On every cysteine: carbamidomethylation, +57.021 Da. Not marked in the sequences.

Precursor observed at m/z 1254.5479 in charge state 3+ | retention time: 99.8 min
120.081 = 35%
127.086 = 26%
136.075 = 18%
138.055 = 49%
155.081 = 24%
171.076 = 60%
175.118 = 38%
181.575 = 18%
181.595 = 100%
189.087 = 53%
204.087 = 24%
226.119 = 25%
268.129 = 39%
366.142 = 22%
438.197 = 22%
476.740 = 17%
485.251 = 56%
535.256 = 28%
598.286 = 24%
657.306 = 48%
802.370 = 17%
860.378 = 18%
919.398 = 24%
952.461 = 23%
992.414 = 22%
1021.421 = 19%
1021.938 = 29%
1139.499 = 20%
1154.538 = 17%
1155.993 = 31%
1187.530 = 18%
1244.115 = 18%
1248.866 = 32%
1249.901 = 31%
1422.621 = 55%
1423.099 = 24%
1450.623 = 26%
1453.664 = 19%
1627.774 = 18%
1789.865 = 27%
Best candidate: unknown
Neutral mass: 3760.622 Da

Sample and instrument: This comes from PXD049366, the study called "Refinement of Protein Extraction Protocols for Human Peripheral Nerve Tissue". The material is from Homo sapiens. Cleavage enzyme: trypsin. The mass spectrometer used was Orbitrap Eclipse, with HCD as the fragmentation method.